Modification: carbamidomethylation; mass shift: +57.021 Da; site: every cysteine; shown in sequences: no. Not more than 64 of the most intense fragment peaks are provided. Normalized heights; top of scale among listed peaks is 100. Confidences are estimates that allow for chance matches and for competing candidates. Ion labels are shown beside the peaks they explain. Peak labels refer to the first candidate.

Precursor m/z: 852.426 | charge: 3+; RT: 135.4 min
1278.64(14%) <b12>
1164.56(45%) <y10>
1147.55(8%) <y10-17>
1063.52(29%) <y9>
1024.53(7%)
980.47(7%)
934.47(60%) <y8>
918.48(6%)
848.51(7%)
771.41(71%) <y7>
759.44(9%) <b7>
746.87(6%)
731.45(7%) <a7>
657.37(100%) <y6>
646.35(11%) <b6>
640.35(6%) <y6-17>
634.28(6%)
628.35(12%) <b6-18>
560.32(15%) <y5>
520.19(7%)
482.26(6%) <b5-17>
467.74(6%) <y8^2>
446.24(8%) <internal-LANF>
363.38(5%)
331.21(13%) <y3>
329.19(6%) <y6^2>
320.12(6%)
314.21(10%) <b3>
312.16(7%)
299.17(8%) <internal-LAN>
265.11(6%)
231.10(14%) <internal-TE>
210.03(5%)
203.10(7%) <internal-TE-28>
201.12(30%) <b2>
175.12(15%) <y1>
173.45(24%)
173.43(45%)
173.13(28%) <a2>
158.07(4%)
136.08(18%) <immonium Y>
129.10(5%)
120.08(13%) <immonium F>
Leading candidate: TVLANFLTESSDITEYNPTQGVR
Confidence in the match: secure, 99%
PTMs: none; Share of listed intensity explained: 79%; Backbone bonds with an ion: 13 of 22; Source protein: Intraflagellar transport protein 22 homolog (Ift22, Q9DAI2); Order taken from the database: T1-V2, A4-F6, T8-D12, T19-Q20, G21-V22

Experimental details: The biological material was derived from Mus musculus. Sample details: material: testis lysate; treatment: SLX/SLXL1 antibody immunoprecipitation. Protein digestion was performed with trypsin. For these spectra the fragmentation method was HCD.